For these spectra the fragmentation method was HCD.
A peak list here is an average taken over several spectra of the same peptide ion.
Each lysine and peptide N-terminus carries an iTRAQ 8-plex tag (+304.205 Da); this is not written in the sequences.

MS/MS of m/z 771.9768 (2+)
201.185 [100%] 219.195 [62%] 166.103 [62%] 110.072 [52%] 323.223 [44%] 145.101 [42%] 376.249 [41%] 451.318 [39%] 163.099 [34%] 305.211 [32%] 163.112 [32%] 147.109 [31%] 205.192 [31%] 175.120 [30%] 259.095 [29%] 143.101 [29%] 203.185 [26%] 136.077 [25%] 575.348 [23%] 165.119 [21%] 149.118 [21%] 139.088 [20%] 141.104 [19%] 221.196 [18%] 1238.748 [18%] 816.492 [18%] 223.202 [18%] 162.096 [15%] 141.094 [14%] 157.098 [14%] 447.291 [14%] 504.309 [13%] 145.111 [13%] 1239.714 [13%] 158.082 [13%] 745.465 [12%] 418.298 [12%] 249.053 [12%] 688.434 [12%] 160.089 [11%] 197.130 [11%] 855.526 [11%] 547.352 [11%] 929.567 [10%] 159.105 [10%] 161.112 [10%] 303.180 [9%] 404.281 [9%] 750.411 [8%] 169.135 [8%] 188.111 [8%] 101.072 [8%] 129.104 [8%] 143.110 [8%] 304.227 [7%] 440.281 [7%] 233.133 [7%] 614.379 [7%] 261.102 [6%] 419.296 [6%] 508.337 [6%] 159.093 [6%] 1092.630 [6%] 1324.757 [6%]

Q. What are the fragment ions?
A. y1 +K 451.318 | y2 +Y 614.379 | y5 +GAL 855.526 | b1 +A 376.249 | b2 +A 447.291 | b3 +G 504.309 | b4 +A 575.348 | b5 +I 688.434 | b6 +G 745.465 | b7 +A 816.492 | b8 +L 929.567 | b9 +Y 1092.630 | a2 419.296 | a4 547.352 | imm. Y 136.077 | cleaved tag 305.211

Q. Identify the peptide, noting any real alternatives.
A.
* AAGAIGALYK 0.99